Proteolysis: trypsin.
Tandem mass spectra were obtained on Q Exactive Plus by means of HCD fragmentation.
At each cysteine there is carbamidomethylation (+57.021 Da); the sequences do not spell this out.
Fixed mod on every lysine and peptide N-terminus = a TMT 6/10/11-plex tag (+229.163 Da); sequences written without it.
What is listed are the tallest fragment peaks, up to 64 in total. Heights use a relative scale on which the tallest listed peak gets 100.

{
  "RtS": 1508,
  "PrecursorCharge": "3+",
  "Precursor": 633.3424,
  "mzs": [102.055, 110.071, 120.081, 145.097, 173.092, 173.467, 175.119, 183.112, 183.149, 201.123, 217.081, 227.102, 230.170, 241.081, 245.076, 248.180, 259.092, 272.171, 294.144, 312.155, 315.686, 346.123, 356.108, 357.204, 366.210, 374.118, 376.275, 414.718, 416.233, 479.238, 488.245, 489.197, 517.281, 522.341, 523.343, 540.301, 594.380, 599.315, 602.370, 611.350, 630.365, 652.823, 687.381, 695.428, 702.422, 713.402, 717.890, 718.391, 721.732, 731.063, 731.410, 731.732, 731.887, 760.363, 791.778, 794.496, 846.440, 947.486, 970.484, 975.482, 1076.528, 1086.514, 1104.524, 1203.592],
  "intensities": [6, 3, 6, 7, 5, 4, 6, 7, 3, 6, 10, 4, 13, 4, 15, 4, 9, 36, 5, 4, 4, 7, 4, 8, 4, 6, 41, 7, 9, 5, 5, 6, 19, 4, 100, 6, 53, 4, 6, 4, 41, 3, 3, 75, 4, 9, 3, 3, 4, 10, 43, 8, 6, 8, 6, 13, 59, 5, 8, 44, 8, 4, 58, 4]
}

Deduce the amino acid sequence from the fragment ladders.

Charge 3+ and m/z 633.3424 put the neutral mass of the precursor at 1897.005 Da.

From a start of water plus a proton (19.018), the y ions read from the C-terminal end:
y1 376.275: +357.257 = K(+229.16)
y2 523.343: +147.068 = F
y3 594.380: +71.037 = A
y4 695.428: +101.048 = T
y5 794.496: +99.068 = V
Spacing between the final y ion and MH+: 1103.52 = unidentified residues

b ladder from the N-terminus, baseline proton = 1.007:
b(n) 416.233: +415.226 = maybe W, or A + D, or E + G, after taking off the terminal +229.16; order not shown
b(n) 517.281: +101.048 = T
b(n) 630.365: +113.084 = L/I
b(n) 731.410: +101.045 = T
b(n) 846.440: +115.030 = D
b(n) 975.482: +129.042 = E
b(n) 1104.524: +129.042 = E
b(n) 1203.592: +99.068 = V

Sequence with mass gaps: [415.226]TLTDEEVTAFK. Mass does not tell L from I, so L stands for either.

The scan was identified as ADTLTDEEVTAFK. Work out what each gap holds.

The gap of 415.226 is [TMT6plex]-AD, calculated 415.227.
Peptide mass: 1897.009 Da (calculated).

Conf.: 99%
Annotated peaks: 102.055 -> Imm-E, 120.081 -> Imm-F, 145.097 -> int. TA-CO, 173.092 -> int. TA, 183.112 -> int. VT-H2O, 201.123 -> int. VT, 217.081 -> int. DT, 230.170 -> intact tag, 241.081 -> int. EE-H2O, 245.076 -> int. DE, 259.092 -> int. EE, 346.123 -> int. TDE, 356.108 -> int. DEE-H2O, 374.118 -> int. DEE, 376.275 -> y1, 416.233 -> b2, 517.281 -> b3, 523.343 -> y2, 594.380 -> y3, 602.370 -> a4, 630.365 -> b4, 695.428 -> y4, 713.402 -> b5-H2O, 731.410 -> b5, 794.496 -> y5, 846.440 -> b6, 947.486 -> a7, 975.482 -> b7, 1076.528 -> a8, 1086.514 -> b8-H2O, 1104.524 -> b8, 1203.592 -> b9